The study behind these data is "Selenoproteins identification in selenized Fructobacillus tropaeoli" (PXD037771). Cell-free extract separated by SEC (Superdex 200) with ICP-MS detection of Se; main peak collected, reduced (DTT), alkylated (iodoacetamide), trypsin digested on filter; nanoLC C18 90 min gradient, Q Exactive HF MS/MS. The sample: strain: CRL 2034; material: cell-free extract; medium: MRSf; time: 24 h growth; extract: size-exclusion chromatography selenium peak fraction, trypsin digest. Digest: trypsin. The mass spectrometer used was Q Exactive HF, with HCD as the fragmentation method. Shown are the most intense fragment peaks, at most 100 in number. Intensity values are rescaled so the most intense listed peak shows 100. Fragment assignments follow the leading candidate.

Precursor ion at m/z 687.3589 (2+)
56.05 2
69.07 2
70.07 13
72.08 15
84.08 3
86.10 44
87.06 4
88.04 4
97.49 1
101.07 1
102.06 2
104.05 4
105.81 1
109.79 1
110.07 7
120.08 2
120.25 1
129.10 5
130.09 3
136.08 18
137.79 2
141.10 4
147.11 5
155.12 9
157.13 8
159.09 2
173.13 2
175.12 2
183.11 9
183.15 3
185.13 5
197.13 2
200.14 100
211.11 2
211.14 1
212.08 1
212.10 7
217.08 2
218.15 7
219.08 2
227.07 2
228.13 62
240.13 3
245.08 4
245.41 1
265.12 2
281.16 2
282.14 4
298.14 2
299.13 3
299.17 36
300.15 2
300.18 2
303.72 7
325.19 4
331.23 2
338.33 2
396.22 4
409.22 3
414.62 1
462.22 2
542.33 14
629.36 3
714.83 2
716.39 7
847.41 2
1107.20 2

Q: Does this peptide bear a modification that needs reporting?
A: No reportable modification.

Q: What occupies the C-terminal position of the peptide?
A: Lysine (K)

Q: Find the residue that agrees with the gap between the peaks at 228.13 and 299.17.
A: Between the peaks lies a gap of 71.04, matching alanine (A), for which the residue mass is 71.04.

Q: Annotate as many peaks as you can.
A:
ion	m/z
y1	147.11
y2	218.15
y3	331.23
y5	542.33
y6	629.36
y7	716.39
b2	228.13
b3	299.17
y1-H2O	129.10
y1-NH3	130.09
b2-NH3	211.11
b3-H2O	281.16
b3-NH3	282.14
a1	87.06
a2	200.14
internal-IA-CO	157.13
internal-IA	185.13
internal-PN	212.10
internal-MS	219.08
internal-SPN	299.13
internal-PNI	325.19
internal-PNIA	396.22
imm. P	70.07
imm. K-NH3	84.08
imm. L/I	86.10
imm. D	88.04
imm. M	104.05

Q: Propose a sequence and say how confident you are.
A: NIALDMSSPNIAK, probability 99%